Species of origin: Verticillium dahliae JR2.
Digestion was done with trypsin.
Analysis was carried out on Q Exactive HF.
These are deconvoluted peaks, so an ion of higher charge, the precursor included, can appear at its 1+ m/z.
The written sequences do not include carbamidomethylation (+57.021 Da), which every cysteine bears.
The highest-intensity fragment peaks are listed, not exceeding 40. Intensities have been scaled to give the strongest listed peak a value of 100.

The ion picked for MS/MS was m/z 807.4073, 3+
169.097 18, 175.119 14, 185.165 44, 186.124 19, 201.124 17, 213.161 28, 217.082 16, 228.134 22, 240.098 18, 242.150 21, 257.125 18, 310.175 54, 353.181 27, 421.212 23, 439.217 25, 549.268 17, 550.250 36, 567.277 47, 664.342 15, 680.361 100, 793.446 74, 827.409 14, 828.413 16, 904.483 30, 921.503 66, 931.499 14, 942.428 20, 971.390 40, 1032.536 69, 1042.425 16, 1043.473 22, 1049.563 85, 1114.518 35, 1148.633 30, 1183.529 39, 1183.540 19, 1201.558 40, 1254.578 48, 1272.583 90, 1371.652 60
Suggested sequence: IVGQEHYDTASAVQQILQEYK (near certain)
Mods: none; Calculated mass: 2419.2020 Da; Matched intensity: 83%; Backbone bonds with an ion: 15 of 20; Source protein: ATP synthase subunit beta (BJF96_g6246, A0A2J8CRE1); Protein positions: 399-419; Observed mass: 2419.200 Da
Peak annotations: [(680.361, "y5+"), (1272.583, "b12+"), (1049.563, "y8+"), (793.446, "y6+"), (1032.536, "y8-NH3+"), (921.503, "y7+"), (1371.652, "b13+"), (310.175, "y2+"), (1254.578, "b12-H2O+"), (567.277, "y4+"), (185.165, "a2+"), (1201.558, "b11+"), (550.250, "y4-NH3+"), (1114.518, "b10+"), (1148.633, "y9+"), (904.483, "y7-NH3+"), (213.161, "b2+"), (439.217, "y3+"), (421.212, "y3-H2O+"), (228.134, "VQ internal"), (1043.473, "b9+"), (242.150, "QI internal"), (942.428, "b8+"), (1183.540, "b11-H2O+"), (257.125, "QQ internal"), (549.268, "y4-H2O+"), (217.082, "DT internal"), (664.342, "b6+"), (827.409, "b7+")]